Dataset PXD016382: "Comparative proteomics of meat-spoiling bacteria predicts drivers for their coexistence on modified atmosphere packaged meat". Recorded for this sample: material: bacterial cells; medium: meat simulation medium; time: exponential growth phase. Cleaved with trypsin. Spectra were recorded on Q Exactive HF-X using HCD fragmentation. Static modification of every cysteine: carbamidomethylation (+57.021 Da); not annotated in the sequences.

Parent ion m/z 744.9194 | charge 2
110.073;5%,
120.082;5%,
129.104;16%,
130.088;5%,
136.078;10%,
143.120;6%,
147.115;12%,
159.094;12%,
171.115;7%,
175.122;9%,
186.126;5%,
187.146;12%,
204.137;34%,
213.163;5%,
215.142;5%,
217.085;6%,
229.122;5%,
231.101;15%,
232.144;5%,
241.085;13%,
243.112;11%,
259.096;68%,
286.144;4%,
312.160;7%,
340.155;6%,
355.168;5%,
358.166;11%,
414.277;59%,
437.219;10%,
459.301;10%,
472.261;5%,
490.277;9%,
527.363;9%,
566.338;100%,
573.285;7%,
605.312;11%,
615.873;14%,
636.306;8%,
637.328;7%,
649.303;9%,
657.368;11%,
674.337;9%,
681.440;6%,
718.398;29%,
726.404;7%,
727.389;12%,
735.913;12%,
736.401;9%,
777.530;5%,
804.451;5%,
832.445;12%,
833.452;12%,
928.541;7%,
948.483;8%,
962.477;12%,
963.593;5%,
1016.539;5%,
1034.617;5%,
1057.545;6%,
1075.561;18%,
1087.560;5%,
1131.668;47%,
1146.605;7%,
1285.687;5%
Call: EEVPAGEHIIPIGK
Est. probability: 0.99
Next best: none close
Chemical formula: C67H109N17O21; Error: +17.4 ppm; Intensity explained: 65%; Cleavages seen: 7 of 13; Protein match: Alpha-ketoacid dehydrogenase subunit beta (CNY62_01965, A0A1D2K762); Position in protein: 182-195; Observed mass: 1487.824 Da; Order not shown by the fragments: A5-I9, P11-I12
Annotation:
mz,ion
110.073,Imm-H
129.104,y1-H2O
130.088,y1-NH3
143.120,int IG-CO
147.115,y1
171.115,int IG
186.126,y2-H2O
204.137,y2
229.122,int EV
231.101,a2
241.085,b2-H2O
259.096,b2
340.155,b3-H2O
355.168,int PAGE
358.166,b3
414.277,y4
437.219,int GEHI
527.363,y5
566.338,y11++
605.312,int PAGEHI
615.873,y12++
735.913,prec-H2O++
736.401,prec-NH3++
962.477,b9
1034.617,y10
1057.545,b10-H2O
1075.561,b10
1131.668,y11
1285.687,b12